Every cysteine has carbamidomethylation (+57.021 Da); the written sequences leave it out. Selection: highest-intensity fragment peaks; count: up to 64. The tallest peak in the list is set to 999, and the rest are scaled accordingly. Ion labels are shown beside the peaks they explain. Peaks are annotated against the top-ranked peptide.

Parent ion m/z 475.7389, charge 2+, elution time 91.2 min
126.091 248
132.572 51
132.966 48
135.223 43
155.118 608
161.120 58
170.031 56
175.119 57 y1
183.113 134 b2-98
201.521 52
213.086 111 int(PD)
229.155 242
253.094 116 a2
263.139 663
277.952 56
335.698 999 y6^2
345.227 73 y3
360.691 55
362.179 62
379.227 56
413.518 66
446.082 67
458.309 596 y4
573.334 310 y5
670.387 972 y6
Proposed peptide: S[Phospho]LPDLGLR
Estimated probability: 99%
Mods: phosphorylation on S1
Chemical formula: C38H68N11O15P
Precursor mass error: -0.2 ppm
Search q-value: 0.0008
Protein: Pyruvate carboxylase, mitochondrial (PC, P11498)
Protein positions: 356-363
Taxon: Homo sapiens
Order not shown by the fragments: S1-L2, G6-L7

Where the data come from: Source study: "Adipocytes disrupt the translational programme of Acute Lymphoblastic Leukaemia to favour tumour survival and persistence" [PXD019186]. The sample derives from Homo sapiens. Experimental condition: strain: Nalm-6; material: leukaemia cells isolated from co-culture; health: acute lymphoblastic leukaemia; medium: RPMI 1640 with 10% FBS; extract: phosphopeptides (TiO2 enrichment). Enzyme: trypsin. Spectra were acquired on Q Exactive.